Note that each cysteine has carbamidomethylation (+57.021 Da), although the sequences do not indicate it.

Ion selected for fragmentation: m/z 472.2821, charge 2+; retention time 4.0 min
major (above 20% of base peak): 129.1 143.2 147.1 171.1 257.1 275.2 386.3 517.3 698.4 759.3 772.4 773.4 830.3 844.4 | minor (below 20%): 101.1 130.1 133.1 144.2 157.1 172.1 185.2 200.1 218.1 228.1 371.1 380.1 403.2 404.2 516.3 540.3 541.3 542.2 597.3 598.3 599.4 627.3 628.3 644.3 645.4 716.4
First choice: LGKELQQK
Assignment confidence: 99%
Alternative assignments: none close
PTMs: none | Formula: C41H74N12O13 | Theoretical neutral mass: 942.5498 Da | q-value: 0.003 | Observed mass: 942.550 Da | Order not shown by the fragments: none
Explained peaks:
143.2	a(2)
147.1	y(1)
171.1	b(2)
257.1	y(2)-H2O
275.2	y(2)
403.2	y(3)
516.3	y(4)
541.3	b(5)
627.3	y(5)-H2O
645.4	y(5)
773.4	y(6)
830.3	y(7)

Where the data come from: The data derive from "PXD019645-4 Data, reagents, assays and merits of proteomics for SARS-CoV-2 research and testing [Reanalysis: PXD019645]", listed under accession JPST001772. Cell lysates digested, fractionated, analysed by LC-MS/MS on an Orbitrap Fusion Lumos. enzyme=trypsin. Recorded on Orbitrap Fusion Lumos. MS2 resolution: low (0.5 m/z tolerance).